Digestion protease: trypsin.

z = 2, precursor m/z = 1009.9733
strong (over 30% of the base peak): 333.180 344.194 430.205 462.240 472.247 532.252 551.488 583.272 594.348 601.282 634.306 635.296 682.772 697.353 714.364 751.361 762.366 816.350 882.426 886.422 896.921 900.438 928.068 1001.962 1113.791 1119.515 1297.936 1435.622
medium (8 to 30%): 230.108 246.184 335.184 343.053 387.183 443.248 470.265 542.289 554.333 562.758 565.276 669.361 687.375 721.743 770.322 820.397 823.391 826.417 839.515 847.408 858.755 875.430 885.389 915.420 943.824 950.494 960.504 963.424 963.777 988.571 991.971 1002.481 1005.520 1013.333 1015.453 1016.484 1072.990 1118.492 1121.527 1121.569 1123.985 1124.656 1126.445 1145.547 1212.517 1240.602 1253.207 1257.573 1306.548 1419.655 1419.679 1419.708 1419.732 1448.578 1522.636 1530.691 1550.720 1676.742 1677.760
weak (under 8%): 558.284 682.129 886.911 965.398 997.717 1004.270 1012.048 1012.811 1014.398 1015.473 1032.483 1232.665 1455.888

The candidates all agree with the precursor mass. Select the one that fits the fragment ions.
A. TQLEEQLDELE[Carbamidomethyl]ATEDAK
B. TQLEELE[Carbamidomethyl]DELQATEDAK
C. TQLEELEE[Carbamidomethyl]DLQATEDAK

B.

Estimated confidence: strong, 90%
What each peak is:
333.180 → y3
634.306 → y6
762.366 → y7
875.430 → y8
1119.515 → y10
1676.742 → y14
472.247 → b4
601.282 → b5
714.364 → b6
900.438 → b7
1015.453 → b8
1257.573 → b10
1530.691 → y13-NH3
886.422 → y15-H2O++
886.911 → y15-NH3++
583.272 → b5-H2O
697.353 → b6-NH3
882.426 → b7-H2O